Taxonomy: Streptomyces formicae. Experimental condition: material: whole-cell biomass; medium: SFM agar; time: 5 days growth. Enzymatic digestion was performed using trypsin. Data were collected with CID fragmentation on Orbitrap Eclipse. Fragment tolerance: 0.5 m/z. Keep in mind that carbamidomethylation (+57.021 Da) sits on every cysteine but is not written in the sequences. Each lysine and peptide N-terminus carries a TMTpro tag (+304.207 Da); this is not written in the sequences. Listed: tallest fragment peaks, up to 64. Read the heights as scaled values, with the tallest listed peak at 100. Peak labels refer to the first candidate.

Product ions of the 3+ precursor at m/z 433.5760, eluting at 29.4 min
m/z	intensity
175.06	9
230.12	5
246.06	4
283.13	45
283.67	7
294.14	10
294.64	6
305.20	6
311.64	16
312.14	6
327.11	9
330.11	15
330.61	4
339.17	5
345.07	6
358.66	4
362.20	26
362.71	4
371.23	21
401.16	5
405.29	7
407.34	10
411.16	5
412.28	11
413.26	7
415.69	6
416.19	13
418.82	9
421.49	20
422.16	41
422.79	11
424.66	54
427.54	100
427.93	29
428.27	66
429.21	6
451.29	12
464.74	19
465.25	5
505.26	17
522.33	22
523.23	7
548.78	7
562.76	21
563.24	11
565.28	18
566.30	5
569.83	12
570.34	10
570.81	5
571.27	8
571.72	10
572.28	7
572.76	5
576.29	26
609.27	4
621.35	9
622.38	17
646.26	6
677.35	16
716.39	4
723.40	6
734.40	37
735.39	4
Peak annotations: y1 +R at 175.06 | y3 +PV at 371.23 | y4 +G at 428.27 | y5 +H at 565.28 | y5++ at 283.13 | y6 +G at 622.38 | y6++ at 311.64 | y7 +T at 723.40 | y7++ at 362.20 | b2 +EA at 505.26 | b3 +A at 576.29 | b4 +T at 677.35 | b5 +G at 734.40 | b7++ +HG at 464.74 | b9++ +PV at 562.76 | y4-NH3 at 411.16 | b5-H2O at 716.39 | precursor-H2O+++ at 427.54 | y4 isotope at 429.21 | y5 isotope at 566.30 | b5 isotope at 735.39
First choice: EAATGHGPVR
Probability: 0.99
Also possible: -
Modified residues: only the fixed ones
Mass error: -0.1 ppm
Share of listed intensity explained: 51%
Protein match: Siderophore biosynthesis L-2,4-diaminobutyrate decarboxylase (KY5_1977c, A0A291Q678)
Position in protein: 167-176
Neutral mass: 1297.706 Da
Residues whose order the peaks leave open: E1-A2, P8-V9